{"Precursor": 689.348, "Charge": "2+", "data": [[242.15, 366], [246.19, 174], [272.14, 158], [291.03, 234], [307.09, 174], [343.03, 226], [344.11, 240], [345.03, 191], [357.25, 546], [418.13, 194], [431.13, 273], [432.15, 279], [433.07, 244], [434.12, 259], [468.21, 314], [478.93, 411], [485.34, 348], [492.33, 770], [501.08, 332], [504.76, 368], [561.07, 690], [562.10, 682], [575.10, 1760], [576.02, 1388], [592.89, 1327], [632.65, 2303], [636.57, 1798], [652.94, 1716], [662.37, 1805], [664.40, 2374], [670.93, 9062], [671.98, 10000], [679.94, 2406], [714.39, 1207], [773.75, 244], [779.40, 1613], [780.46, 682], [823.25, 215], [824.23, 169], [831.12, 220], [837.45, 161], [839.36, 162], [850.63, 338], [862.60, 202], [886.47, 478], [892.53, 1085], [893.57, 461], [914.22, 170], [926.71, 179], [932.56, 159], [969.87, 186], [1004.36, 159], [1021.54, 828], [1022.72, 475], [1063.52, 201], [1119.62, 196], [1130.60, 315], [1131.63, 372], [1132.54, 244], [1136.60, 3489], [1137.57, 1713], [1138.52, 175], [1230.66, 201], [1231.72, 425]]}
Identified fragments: 1136.60 (y9+), 664.40 (y5+), 1137.57 (y9+ isotope), 779.40 (y6+), 714.39 (b6+), 892.53 (y7+), 1021.54 (y8+), 492.33 (y4+), 780.46 (y6+ isotope), 357.25 (b3+), 886.47 (b7+), 1022.72 (y8+ isotope), 893.57 (y7+ isotope), 1231.72 (b10+), 242.15 (b2+), 1130.60 (b9+), 468.21 (b4-H2O+)
Best match: IKDEIDD[Carbamidomethyl]PFTK
How sure: 90%
Other candidates: nothing close
PTMs: carbamidomethylation on D7 | Explained intensity: 29% | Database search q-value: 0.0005 | From protein: SWI/SNF chromatin-remodeling complex subunit SWI1 (SWI1, P09547) | Location: 891-901 | Organism: Saccharomyces cerevisiae | Neutral mass: 1376.681 Da | Order taken from the database: I1-K2, P8-F9

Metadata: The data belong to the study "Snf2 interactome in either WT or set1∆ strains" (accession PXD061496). Material from Saccharomyces cerevisiae was analysed. Sample conditions: material: Snf2-GFP affinity purification; extract: GFP nanobody pull-down, in-gel trypsin digest. Cleavage enzyme: trypsin. The instrument used was Orbitrap Fusion. Fragments were measured at unit resolution, so match them within 0.5 m/z.